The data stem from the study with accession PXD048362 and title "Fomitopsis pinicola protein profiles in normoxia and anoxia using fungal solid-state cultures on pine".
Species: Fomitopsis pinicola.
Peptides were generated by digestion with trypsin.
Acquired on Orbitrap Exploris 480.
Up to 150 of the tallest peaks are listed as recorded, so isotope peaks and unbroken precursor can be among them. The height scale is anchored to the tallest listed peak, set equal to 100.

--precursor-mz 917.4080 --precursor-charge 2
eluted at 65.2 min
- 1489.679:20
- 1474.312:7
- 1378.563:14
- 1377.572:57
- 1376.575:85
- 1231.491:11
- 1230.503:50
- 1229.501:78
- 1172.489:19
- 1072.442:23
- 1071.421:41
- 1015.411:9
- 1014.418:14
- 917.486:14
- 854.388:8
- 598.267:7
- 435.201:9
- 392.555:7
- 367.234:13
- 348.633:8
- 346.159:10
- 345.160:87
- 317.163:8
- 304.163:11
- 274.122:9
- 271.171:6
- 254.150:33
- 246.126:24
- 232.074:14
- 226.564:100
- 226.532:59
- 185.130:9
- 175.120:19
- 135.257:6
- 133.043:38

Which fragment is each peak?
345.16 = b3 | 1376.58 = y12 | 1229.50 = y11 | 1377.57 = y12 13C | 1230.50 = y11 13C | 133.04 = imm. C(cam) | 246.13 = internal C(cam)I-28 | 1489.68 = y13 | 1172.49 = y10 | 175.12 = y1 | 232.07 = internal AC(cam) | 1014.42 = y8 | 1378.56 = y12 13C2 | 304.16 = y2 | 346.16 = b3 13C | 435.20 = y3 | 185.13 = b2 | 274.12 = internal C(cam)I | 317.16 = a3 | 854.39 = y7 | 598.27 = y4

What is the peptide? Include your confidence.
- IAC(cam)IFGTGC(cam)NAAYMER - 99%

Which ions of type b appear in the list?
b2 and b3.